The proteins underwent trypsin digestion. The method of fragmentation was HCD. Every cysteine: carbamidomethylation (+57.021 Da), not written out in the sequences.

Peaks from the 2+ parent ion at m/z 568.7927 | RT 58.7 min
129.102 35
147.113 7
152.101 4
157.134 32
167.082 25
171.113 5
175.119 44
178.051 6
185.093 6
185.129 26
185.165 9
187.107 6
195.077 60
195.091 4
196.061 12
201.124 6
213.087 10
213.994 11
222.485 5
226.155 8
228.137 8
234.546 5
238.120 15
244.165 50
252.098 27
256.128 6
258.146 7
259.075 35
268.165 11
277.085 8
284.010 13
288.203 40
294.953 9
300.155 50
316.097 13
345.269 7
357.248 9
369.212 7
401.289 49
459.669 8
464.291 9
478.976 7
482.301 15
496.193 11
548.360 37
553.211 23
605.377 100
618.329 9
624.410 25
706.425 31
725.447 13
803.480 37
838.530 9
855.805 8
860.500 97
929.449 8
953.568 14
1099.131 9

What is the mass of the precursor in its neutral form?
It comes to 1135.571 Da, via (m/z − 1.00728) × 2.

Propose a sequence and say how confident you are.
- EM[+15.9949]GPTGFLLR (99%)

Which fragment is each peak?
175.12  y(1)
213.09  b(2)-CH4SO
238.12  internal GPT-H2O
256.13  internal GPT
259.08  b(2)-H2O
277.09  b(2)
288.20  y(2)
316.10  b(3)-H2O
401.29  y(3)
548.36  y(4)
605.38  y(5)
706.43  y(6)
803.48  y(7)
860.50  y(8)

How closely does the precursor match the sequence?
The calculated value is m/z 568.7921, and the resulting error is +1.1 ppm.